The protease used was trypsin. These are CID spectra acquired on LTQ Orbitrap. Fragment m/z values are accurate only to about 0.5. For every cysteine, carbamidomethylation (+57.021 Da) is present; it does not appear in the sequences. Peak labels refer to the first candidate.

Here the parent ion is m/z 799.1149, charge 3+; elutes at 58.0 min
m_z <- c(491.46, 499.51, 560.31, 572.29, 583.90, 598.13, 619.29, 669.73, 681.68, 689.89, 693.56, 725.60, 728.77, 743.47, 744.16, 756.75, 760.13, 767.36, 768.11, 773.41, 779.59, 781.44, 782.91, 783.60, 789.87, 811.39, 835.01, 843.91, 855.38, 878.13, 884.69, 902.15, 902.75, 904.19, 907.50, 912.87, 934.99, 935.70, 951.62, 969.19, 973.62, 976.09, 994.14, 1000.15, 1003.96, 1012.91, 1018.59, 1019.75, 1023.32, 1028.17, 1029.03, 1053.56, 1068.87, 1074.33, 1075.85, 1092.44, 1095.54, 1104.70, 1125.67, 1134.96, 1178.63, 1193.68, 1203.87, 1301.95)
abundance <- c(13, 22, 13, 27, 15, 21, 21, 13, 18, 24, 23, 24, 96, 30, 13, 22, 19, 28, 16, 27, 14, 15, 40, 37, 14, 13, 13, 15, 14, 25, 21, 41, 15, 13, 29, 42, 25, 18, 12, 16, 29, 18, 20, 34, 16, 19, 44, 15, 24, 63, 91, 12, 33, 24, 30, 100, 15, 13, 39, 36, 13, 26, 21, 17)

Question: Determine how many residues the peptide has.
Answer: Its length is 24 residues.

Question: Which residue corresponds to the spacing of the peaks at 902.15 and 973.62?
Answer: The interval measures 71.47 and matches alanine (A), residue mass 71.04.

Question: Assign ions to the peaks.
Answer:
- y(5), 572.29
- y(9), 902.15
- y(10) +A, 973.62
- y(11) +T, 1074.33
- y(15)^2, 743.47
- y(18)^2 +PGD, 878.13
- y(19)^2 +N, 934.99
- y(21)^2 +GE, 1028.17
- y(22)^2 +K, 1092.44
- b(10), 1023.32
- b(12) +AV, 1193.68
- b(16)^2, 782.91
- b(17)^2 +G, 811.39
- b(19)^2 +SD, 912.87
- b(20)^2 +L, 969.19
- b(21)^2 +V, 1018.59

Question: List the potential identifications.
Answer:
- VLKGENPGDIAVKTAAGSDLVVNK (very strong, 99%)

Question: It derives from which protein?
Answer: ABC transporter substrate-binding protein (GFL91_13025, A0A8I2GQ63, Rhizobium leguminosarum), residues 271 to 294; it is shared, with other genes numbering 1.

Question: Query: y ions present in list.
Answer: y5, y9, y10, y11, y15, y18, y19, y21 and y22.

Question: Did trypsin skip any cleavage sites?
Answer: n = 2; after K3 and K13.

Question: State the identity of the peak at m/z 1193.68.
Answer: What appears at m/z 1193.68 is b(12), namely the first 12 residues (VLKGENPGDIAV), charge 1+.